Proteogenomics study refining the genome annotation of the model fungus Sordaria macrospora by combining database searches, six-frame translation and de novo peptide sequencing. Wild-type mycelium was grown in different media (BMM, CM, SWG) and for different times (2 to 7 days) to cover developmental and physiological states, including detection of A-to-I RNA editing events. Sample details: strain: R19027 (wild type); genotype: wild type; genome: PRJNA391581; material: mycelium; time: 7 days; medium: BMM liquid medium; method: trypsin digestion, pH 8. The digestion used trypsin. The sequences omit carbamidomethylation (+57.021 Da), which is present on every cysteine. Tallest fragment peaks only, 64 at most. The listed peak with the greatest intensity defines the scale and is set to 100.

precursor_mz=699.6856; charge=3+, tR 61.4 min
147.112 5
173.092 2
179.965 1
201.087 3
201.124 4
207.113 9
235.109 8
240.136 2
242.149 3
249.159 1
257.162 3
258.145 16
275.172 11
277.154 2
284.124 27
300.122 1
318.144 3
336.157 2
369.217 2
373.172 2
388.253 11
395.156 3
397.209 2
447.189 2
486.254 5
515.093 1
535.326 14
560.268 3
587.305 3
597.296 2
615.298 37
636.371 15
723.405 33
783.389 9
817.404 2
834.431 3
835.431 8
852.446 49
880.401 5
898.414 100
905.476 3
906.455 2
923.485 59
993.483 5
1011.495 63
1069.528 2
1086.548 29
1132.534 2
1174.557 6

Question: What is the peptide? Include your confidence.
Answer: KEDIEPADIYAESTFLQK (prob. 99%)

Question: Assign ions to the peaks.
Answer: b8 = 898.414, b9 = 1011.495, y8 = 923.485, y7 = 852.446, b5 = 615.298, y6 = 723.405, y9 = 1086.548, internal PAD = 284.124, b2 = 258.145, y5 = 636.371, y4 = 535.326, y3 = 388.253, y2 = 275.172, b7 = 783.389, internal YA-CO = 207.113, internal YA = 235.109, y7-NH3 = 835.431, b10 = 1174.557, y1 = 147.112, b4 = 486.254, b8-H2O = 880.401, b9-H2O = 993.483, internal LQ = 242.149, y2-H2O = 257.162, y7-H2O = 834.431, y8-H2O = 905.476, internal AE = 201.087, internal STF-H2O = 318.144, internal PADIY = 560.268, a5 = 587.305, internal AE-CO = 173.092, b2-H2O = 240.136, b3 = 373.172, internal STF = 336.157, y9-NH3 = 1069.528, internal PADI = 397.209, y8-NH3 = 906.455, b5-H2O = 597.296, internal IY = 277.154, internal IY-CO = 249.159

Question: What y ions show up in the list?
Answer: y1, y2, y3, y4, y5, y6, y7, y8 and y9.